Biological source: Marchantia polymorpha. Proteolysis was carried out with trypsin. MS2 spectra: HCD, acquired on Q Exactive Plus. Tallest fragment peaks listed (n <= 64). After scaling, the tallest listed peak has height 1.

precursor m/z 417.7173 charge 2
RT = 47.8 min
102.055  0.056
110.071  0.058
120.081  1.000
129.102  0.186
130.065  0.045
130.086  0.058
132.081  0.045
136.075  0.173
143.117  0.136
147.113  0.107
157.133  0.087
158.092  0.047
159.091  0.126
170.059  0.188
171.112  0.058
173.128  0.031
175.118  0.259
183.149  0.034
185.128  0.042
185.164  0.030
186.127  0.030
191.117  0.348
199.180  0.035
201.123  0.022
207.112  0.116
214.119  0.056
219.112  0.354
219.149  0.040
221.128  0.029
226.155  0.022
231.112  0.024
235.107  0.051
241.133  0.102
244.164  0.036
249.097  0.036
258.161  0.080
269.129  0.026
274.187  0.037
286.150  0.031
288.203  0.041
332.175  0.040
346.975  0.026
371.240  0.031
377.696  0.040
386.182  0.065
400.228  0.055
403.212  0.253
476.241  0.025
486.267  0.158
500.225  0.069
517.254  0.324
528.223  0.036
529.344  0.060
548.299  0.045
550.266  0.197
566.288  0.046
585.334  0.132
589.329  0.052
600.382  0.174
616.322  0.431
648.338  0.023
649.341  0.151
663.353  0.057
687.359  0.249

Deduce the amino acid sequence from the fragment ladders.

Precursor neutral mass is 833.420 Da (m/z 417.7173, charge state 2+).

Take water plus a proton (19.018) as the start and read the y series from the C-terminus:
y1 175.118: +156.100 = R
y3 403.212: +228.094 = a gap (could be D + L/I, or E + V, or M + P, or N + N, in either order)
y4 517.254: +114.042 = N
y5 616.322: +99.068 = V
y6 687.359: +71.037 = A
Spacing between the final y ion and MH+: 147.07 = F

These singly charged ions give only part of the sequence: FAVN(228.094 Da)R.

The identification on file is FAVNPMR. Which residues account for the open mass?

PM accounts for the 228.094 gap (calc. 228.093).
The whole peptide comes to 833.422 Da, against 833.420 measured.

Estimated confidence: confident
Ions assigned: {"175.118": "y1 +R", "403.212": "y3 +PM", "517.254": "y4 +N", "616.322": "y5 +V", "687.359": "y6 +A", "219.112": "b2 +FA", "158.092": "y1-NH3", "386.182": "y3-NH3", "500.225": "y4-NH3", "191.117": "a2", "143.117": "internal AV-CO", "171.112": "internal AV", "214.119": "internal VN", "120.081": "imm F"}